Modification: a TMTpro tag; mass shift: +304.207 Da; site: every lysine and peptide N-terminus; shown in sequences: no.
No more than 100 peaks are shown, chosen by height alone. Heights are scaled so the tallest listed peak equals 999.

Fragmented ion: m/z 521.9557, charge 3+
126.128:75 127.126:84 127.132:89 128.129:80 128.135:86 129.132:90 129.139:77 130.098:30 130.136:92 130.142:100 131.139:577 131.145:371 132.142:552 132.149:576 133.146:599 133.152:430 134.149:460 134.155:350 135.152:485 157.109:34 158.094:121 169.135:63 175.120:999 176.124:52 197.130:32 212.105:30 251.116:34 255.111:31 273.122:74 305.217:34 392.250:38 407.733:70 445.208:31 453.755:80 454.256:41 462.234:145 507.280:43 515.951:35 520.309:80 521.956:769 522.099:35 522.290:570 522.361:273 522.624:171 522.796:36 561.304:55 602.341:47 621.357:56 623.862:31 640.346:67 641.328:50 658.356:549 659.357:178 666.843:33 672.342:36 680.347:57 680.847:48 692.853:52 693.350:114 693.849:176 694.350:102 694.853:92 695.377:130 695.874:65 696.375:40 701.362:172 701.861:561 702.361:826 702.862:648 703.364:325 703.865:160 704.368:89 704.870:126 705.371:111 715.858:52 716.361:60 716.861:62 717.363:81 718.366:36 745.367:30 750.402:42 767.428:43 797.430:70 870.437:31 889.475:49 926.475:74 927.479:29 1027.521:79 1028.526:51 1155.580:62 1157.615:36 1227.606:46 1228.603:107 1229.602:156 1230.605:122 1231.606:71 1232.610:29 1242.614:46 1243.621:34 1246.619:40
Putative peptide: SQTERPVTADR
Probability correct: 99%
Chemical formula: C58[13C]7H111N19[15N]2O23; Monoisotopic mass: 1562.8337 Da; Explained intensity: 66%; Bonds covered: 9 of 10; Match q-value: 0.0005; Source protein: Signal-induced proliferation-associated 1-like protein 1 (Sipa1l1, Q8C0T5); Stretches of unproven order: A9-D10
Labelled peaks:
175.120 → y(1)
521.956 → parent+++
133.146 → reporter ion
131.139 → reporter ion
132.149 → reporter ion
522.290 → parent+++ iso1
132.142 → reporter ion
658.356 → y(6)
135.152 → reporter ion
134.149 → reporter ion
133.152 → reporter ion
131.145 → reporter ion
134.155 → reporter ion
659.357 → y(6) iso1
522.624 → parent+++ iso2
462.234 → y(4)
695.377 → b(10)++
158.094 → y(1)-NH3
130.142 → reporter ion
130.136 → reporter ion
129.132 → reporter ion
127.132 → reporter ion
128.135 → reporter ion
127.126 → reporter ion
128.129 → reporter ion
453.755 → b(5)++
520.309 → b(2)
1027.521 → y(9)-NH3
129.139 → reporter ion
126.128 → reporter ion
926.475 → y(8)-NH3
273.122 → y(2)-NH3
407.733 → y(7)++
797.430 → y(7)-NH3
640.346 → y(6)-H2O
695.874 → b(10)++ iso1
169.135 → int PV-CO
1155.580 → y(10)-NH3
621.357 → b(3)
561.304 → y(5)
176.124 → y(1) iso1
1028.526 → y(9)-NH3 iso1
641.328 → y(6)-NH3
889.475 → b(5)-NH3
602.341 → b(8)++
750.402 → b(4)
454.256 → b(5)++ iso1
696.375 → b(10)++ iso2
392.250 → b(1)
515.951 → parent-H2O+++
305.217 → tag ion
157.109 → y(1)-H2O
197.130 → int PV
445.208 → y(4)-NH3
927.479 → y(8)-NH3 iso1

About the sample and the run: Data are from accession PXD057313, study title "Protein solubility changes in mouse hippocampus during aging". The analysed material came from Mus musculus. Recorded for this sample: run type: fraction series; material: hippocampus; fraction: 20. Digestion protease: trypsin. Recorded with HCD fragmentation (instrument: Orbitrap Exploris 480).